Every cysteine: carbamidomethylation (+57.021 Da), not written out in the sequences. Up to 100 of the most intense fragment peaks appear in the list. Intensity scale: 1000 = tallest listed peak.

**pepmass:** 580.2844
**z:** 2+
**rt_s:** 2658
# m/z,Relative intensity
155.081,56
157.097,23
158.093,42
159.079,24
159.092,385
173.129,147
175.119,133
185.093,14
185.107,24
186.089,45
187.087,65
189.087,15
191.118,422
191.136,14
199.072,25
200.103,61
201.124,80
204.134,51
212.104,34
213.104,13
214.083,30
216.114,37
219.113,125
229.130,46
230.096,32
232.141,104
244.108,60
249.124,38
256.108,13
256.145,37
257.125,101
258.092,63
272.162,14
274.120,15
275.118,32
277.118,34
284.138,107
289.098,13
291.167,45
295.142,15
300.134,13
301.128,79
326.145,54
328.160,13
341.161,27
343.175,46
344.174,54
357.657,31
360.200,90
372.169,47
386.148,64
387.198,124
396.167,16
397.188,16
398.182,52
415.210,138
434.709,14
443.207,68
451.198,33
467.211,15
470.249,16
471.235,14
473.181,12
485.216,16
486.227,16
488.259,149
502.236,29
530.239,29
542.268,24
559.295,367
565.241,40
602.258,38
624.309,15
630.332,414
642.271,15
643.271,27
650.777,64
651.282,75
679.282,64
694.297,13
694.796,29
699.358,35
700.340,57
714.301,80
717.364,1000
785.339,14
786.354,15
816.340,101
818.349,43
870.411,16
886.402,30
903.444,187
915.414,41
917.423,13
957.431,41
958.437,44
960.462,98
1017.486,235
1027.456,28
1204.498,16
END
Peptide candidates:
1. AAGGWSAAQQGR (confidence 99%)
Modified residues: none | Precursor error: +1.1 ppm | Intensity explained: 58% | Bond coverage: 10 of 11 | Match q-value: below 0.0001 | Protein match: Probable nicotinate-nucleotide adenylyltransferase (nadD, Q5LW93) | Position in protein: 194-205 | Protein's organism: Ruegeria pomeroyi
Peak assignments:
- 158.093: y1-NH3
- 159.092: immonium W
- 175.119: y1
- 186.089: int(QG)
- 200.103: b3
- 216.114: int(GW-CO)
- 229.130: a4
- 232.141: y2
- 244.108: int(GW)
- 256.108: int(WS-H2O)
- 257.125: b4
- 274.120: int(WS)
- 301.128: int(GGW)
- 328.160: int(AQQ)
- 343.175: y3-NH3
- 360.200: y3
- 372.169: int(AGGW)
- 415.210: a5
- 443.207: b5
- 470.249: y4-H2O
- 471.235: y4-NH3
- 488.259: y4
- 530.239: b6
- 542.268: y5-NH3
- 559.295: y5
- 630.332: y6
- 699.358: y7-H2O
- 700.340: y7-NH3
- 717.364: y7
- 903.444: y8
- 960.462: y9
- 1017.486: y10
Probably mixed in: AFESPCQVHNNCSGK/3 at m/z 578.92, with y2 204.134, b2 219.113, y3 291.167, y4 451.198, y5 565.241, y6 679.282, y7 816.340, y8 915.414

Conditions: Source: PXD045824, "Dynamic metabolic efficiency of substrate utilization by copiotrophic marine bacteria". Organisms in this study: Alteromonas macleodii and Ruegeria pomeroyi DSS-3. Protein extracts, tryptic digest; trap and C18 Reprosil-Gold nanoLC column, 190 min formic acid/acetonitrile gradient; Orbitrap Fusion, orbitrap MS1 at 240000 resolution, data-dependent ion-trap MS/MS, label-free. Recorded for this sample: strain: DSS-3; material: cells; medium: acetate. Enzymatic digestion was performed using trypsin. The data come from Orbitrap Fusion.